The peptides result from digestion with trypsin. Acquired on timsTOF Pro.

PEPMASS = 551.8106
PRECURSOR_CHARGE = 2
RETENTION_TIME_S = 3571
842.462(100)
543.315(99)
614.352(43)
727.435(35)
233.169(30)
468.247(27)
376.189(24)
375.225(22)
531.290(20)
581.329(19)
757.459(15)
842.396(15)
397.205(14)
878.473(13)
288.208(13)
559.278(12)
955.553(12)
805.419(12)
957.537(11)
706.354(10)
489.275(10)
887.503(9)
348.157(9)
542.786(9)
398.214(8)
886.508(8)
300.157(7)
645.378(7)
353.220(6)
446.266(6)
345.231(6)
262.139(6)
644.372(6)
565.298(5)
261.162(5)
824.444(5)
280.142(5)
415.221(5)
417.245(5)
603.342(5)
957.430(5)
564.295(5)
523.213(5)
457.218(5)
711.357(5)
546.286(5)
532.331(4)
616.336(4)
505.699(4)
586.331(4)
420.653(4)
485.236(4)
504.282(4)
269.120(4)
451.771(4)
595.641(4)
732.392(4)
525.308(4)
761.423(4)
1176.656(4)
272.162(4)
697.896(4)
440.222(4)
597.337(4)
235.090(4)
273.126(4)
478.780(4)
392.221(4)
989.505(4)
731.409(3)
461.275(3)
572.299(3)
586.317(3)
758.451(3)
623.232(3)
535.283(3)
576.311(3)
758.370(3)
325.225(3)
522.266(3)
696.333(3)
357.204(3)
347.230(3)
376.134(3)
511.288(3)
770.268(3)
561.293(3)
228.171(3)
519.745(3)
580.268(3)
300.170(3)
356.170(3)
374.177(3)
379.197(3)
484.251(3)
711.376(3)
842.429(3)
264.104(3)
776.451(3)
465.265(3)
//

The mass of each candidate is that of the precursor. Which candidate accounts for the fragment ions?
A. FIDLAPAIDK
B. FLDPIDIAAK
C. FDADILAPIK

Option: A; peptide: FIDLAPAIDK. Tally of matched b and y ions: 12 for A, 6 for B and 1 for C.

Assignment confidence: 99%
Annotation: y2 = 262.139, y3 = 375.225, y4 = 446.266, y5 = 543.315, y5^2 = 272.162, y6 = 614.352, y7 = 727.435, y8 = 842.462, y9 = 955.553, b2 = 261.162, b3 = 376.189, b4 = 489.275, y5-18 = 525.308, y8-18 = 824.444, a2 = 233.169, a4 = 461.275, int DLA = 300.157, int LAPA = 353.220